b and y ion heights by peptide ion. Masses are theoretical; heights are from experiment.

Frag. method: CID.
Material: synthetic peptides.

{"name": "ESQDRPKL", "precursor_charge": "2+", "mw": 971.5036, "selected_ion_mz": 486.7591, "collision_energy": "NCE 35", "moz": [217.082,257.179,260.197,308.638,314.692,345.140,357.250,378.722,421.212,422.238,460.167,513.351,616.269,628.378,713.321,756.436,841.416,843.468], "y": [40,20,50,190,10,10,330,210,910,470,390,1000,240,250,50,140,90,30], "ann": ["b2","y4^2","y2","b5^2","y5^2","b3","y3","y6^2","b7^2","y7^2","b4","y4","b5","y5","b6","y6","b7","y7"]}

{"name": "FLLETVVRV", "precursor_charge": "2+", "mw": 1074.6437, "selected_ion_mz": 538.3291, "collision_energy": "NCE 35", "moz": [261.160,274.187,373.256,374.244,408.253,464.795,472.324,479.790,503.286,573.372,604.334,702.414,703.403,802.471,815.499,928.583,958.572], "y": [350,140,190,140,70,10,130,1000,150,270,50,280,160,50,610,10,40], "ann": ["b2","y2","y3","b3","y7^2","y8^2","y4","b8^2","b4","y5","b5","y6","b6","b7","y7","y8","b8"]}

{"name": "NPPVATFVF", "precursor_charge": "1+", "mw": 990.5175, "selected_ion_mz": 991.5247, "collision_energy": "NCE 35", "moz": [408.224,479.261,580.309,584.308,727.377,780.429,826.446,877.482], "y": [50,90,70,20,310,270,1000,590], "ann": ["b4","b5","b6","y5","b7","y7","b8","y8"]}

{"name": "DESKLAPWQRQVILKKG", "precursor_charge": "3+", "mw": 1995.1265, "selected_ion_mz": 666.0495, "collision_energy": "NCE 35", "moz": [204.134,245.077,329.237,332.229,371.193,445.313,460.204,464.232,471.316,528.261,535.346,558.397,573.288,606.312,628.385,644.325,657.466,670.341,676.912,712.430,719.875,741.378,768.972,776.418,785.524,833.020,876.536,897.007,927.457,941.057,941.625,1438.744,1551.828], "y": [100,62,25,88,13,38,62,13,25,25,38,50,188,50,288,225,138,25,388,425,138,50,1000,288,38,675,313,800,25,13,13,13,13], "ann": ["y2","b2","y6^2","y3","b7^2","y4","b4","b8^2","y8^2","b9^2","y9^2","y5","b5","b10^2","y10^2","b6","y6","b11^2","y11^2","y12^2","b12^2","b7","y13^2","b13^2","y7","y14^2","y15^2","b15^2","b8","y16^2","y8","b12","b13"]}

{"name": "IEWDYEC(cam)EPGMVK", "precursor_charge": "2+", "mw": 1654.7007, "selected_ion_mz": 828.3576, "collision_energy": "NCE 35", "moz": [243.134,246.181,377.222,429.213,434.243,531.296,544.240,556.741,660.339,707.304,771.816,820.369,836.346,949.412,996.377,1112.475,1125.419,1222.472,1227.502,1279.494,1410.534,1413.581,1509.603], "y": [20,20,10,40,20,500,80,20,140,1000,40,210,30,350,70,300,310,10,250,30,110,220,120], "ann": ["b2","y2","y3","b3","y4","y5","b4","y9^2","y6","b5","y12^2","y7","b6","y8","b7","y9","b8","b9","y10","b10","b11","y11","b12"]}

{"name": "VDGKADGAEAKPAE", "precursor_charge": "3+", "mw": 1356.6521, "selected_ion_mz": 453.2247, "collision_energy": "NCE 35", "moz": [148.060,215.103,293.645,316.150,322.666,357.674,422.196,444.245,479.727,515.282,572.286,586.283,605.807,629.799,643.305,644.325,714.342,715.362,772.384], "y": [20,40,10,30,20,50,110,40,30,160,170,10,50,1000,10,90,50,20,10], "ann": ["y1","b2","b6^2","y3","y6^2","b8^2","b9^2","y4","y10^2","y5","y12^2","b6","b13^2","y13^2","b7","y6","b8","y7","y8"]}

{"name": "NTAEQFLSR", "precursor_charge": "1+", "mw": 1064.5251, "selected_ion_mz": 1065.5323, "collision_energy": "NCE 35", "moz": [375.235,416.178,522.303,544.236,650.362,691.305,779.405,804.389,850.442,891.421,951.489], "y": [40,50,90,70,1000,120,50,60,120,30,100], "ann": ["y3","b4","y4","b5","y5","b6","y6","b7","y7","b8","y8"]}

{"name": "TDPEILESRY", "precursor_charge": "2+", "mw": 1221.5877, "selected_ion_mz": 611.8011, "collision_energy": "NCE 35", "moz": [182.081,217.082,338.182,425.214,443.177,503.764,521.264,554.257,556.261,667.341,669.345,780.425,798.388,885.420,1006.520,1041.521], "y": [20,30,10,60,20,1000,280,90,100,120,60,40,40,10,90,80], "ann": ["y1","b2","y2","y3","b4","y8^2","b9^2","y4","b5","y5","b6","y6","b7","b8","y8","b9"]}

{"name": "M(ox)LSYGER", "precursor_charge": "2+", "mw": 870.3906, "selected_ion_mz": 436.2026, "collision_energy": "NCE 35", "moz": [175.119,261.127,304.162,348.159,361.183,511.222,524.246,611.278,697.286,724.362], "y": [50,340,40,120,230,10,320,1000,20,50], "ann": ["y1","b2","y2","b3","y3","b4","y4","y5","b6","y6"]}

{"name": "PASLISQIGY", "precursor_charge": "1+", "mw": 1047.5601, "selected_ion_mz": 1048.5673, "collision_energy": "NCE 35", "moz": [352.187,369.213,480.245,482.297,567.277,569.329,680.361,697.388,793.445,810.472,867.493,880.477], "y": [20,90,20,230,50,80,90,460,110,1000,190,20], "ann": ["y3","b4","y4","b5","y5","b6","y6","b7","y7","b8","b9","y8"]}

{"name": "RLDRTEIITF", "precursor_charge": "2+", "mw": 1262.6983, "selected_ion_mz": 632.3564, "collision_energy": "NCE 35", "moz": [267.134,270.192,321.688,380.218,385.219,386.209,440.250,442.751,493.302,497.764,499.293,541.320,549.817,554.306,723.392,771.411,879.493,884.495,994.520,997.579,1098.627,1107.604], "y": [241,69,57,23,655,988,11,609,34,23,1000,828,655,23,11,34,678,46,80,69,23,103], "ann": ["y2","b2","b5^2","y3","b3","b6^2","y7^2","b7^2","y4","y8^2","b8^2","b4","b9^2","y9^2","y6","b6","y7","b7","y8","b8","b9","y9"]}

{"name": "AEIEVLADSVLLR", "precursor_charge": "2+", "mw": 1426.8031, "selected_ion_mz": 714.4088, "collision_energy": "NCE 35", "moz": [288.203,314.171,401.287,443.214,443.771,493.306,500.355,542.282,587.388,614.369,655.366,702.414,726.403,773.452,841.430,886.536,928.462,985.604,1027.531,1114.647,1140.615,1227.731,1253.699], "y": [233,67,311,144,22,11,189,333,189,233,600,544,189,1000,178,844,144,233,133,167,289,44,200], "ann": ["y2","b3","y3","b4","y8^2","y9^2","y4","b5","y5","y11^2","b6","y6","b7","y7","b8","y8","b9","y9","b10","y10","b11","y11","b12"]}